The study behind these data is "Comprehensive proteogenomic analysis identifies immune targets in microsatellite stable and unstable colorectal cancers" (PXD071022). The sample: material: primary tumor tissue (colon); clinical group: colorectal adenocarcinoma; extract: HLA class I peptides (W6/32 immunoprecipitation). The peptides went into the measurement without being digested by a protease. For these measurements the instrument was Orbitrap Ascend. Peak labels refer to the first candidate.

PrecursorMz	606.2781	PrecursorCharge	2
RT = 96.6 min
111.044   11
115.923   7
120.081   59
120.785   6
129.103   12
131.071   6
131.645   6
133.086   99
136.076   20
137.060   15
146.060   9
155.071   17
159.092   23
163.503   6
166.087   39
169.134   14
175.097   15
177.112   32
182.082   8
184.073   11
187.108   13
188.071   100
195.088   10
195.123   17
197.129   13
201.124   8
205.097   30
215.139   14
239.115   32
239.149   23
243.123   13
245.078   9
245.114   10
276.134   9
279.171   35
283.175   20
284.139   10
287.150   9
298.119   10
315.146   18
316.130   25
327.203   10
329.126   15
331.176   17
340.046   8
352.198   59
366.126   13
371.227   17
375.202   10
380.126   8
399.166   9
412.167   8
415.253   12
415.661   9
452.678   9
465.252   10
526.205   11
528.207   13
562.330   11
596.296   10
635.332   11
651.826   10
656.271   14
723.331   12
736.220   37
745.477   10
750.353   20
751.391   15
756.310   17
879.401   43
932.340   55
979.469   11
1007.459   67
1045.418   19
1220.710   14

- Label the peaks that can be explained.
  y1 +W (205.10), b2 +TH (239.12), b3 +L (352.20), b5 +PW (635.33), b6 +D (750.35), b7 +E (879.40), b8 +Q (1007.46), y2-H2O (315.15), y2-NH3 (316.13), a8 (979.47), internal PWD (399.17), internal PWDE (528.21), internal PWDEQ (656.27), imm. W (159.09)

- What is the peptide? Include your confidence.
  THLPWDEQW
Probability correct: 99%

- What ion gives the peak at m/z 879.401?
  The peak at m/z 879.401 is assigned to b7, which represents the first 7 residues (THLPWDE), charge 1+.